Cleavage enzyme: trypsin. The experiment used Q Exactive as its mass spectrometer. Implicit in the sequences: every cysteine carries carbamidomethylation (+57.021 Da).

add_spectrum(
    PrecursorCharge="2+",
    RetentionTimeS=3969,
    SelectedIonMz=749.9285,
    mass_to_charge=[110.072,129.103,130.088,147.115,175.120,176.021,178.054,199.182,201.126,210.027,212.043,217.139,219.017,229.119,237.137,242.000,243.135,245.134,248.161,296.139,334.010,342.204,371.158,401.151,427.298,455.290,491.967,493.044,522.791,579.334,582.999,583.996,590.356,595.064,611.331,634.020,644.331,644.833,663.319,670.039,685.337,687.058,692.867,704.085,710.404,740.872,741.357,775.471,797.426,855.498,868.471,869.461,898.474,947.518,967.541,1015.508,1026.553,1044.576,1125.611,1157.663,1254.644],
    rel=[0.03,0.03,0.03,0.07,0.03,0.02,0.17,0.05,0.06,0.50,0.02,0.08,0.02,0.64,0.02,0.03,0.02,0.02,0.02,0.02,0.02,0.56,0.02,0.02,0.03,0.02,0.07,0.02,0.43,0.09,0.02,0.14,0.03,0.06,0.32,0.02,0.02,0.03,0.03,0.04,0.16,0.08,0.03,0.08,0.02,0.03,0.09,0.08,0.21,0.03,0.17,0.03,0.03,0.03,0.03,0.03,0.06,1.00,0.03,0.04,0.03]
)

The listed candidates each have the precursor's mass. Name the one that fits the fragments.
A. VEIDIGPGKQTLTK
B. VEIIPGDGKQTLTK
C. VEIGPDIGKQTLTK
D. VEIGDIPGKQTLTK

Option B. b and y ions matched in the spectrum: 8 for A, 12 for B, 8 for C and 8 for D.

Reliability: almost certain, 99%
Fragment annotation:
129.103: y1-H2O
130.088: y1-NH3
147.115: y1
201.126: a2
229.119: b2
243.135: internal-EI
248.161: y2
342.204: b3
455.290: b4
522.791: y10^2+
579.334: y11^2+
590.356: y5
775.471: y7
947.518: y9
1026.553: y10-H2O
1044.576: y10
1157.663: y11